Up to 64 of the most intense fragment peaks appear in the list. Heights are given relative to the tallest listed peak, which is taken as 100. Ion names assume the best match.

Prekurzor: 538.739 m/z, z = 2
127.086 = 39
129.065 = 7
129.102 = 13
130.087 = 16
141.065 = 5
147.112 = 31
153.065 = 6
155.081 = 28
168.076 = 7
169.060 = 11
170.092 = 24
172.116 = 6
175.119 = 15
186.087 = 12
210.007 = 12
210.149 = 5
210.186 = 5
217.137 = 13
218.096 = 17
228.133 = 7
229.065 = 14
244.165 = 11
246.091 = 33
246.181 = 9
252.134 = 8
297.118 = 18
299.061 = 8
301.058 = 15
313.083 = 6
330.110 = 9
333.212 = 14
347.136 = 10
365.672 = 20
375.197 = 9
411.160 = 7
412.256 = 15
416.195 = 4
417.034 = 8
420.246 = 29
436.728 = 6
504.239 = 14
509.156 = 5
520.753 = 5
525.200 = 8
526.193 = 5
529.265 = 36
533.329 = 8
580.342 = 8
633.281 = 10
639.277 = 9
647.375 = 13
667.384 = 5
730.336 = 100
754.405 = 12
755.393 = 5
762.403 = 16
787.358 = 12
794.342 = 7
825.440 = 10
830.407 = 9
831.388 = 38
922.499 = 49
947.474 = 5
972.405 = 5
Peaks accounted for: 175.119 -> y1+ +R; 375.197 -> y3+ +AE; 504.239 -> y4+ +E; 633.281 -> y5+ +E; 730.336 -> y6+ +P; 365.672 -> y6++; 831.388 -> y7+ +T; 416.195 -> y7++; 246.091 -> b2+ +NM; 347.136 -> b3+ +T; 229.065 -> b2-NH3+; 330.110 -> b3-NH3+; 218.096 -> a2+
First choice: NMTPEEAER 99%
Calculated monoisotopic mass: 1075.4604 Da
Bonds covered: 6 of 8
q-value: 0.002
Source protein: Eukaryotic translation initiation factor 3 subunit E (EIF3E, P60228)
Neutral mass: 1075.463 Da
Order taken from the database: N1-M2, A7-E8

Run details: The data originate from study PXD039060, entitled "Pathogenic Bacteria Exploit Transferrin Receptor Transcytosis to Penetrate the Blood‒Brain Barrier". The sample was obtained from Homo sapiens. Recorded for this sample: strain: HBMEC (human brain microvascular endothelial cells). Digestion protease: trypsin. The instrument was Q Exactive HF, and the fragmentation method was HCD.